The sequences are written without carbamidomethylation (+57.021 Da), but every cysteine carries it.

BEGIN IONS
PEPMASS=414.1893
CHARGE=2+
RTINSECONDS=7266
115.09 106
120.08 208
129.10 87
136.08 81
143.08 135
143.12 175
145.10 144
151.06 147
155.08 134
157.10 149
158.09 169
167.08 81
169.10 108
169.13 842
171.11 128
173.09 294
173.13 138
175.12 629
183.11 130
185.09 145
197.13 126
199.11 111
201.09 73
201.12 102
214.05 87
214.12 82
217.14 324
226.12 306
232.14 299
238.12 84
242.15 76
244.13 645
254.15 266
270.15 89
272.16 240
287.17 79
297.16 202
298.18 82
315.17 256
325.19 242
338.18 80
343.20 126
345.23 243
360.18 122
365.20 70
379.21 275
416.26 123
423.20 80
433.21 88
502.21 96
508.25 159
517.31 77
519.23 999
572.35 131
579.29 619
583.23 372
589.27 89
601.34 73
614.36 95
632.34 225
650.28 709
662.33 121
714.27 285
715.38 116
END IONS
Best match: TM[+15.9949]AEGFR
How sure: 0.98
Molecular formula: C34H54N10O12S
Monoisotopic mass: 826.3643 Da
Share of listed intensity explained: 18%
Bond coverage: 4 of 6
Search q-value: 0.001
Precursor neutral mass: 826.364 Da
Fragment ions:
y1	175.12
y5	579.29
y3	379.21
Imm-F	120.08
y1-17	158.09
y4	508.25
b2-64	185.09
y6-64	662.33

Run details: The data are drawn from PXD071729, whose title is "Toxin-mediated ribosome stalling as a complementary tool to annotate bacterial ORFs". The sample analysed here came from Mycobacterium tuberculosis H37Rv. The proteins were cleaved with trypsin. MS used: Orbitrap Eclipse.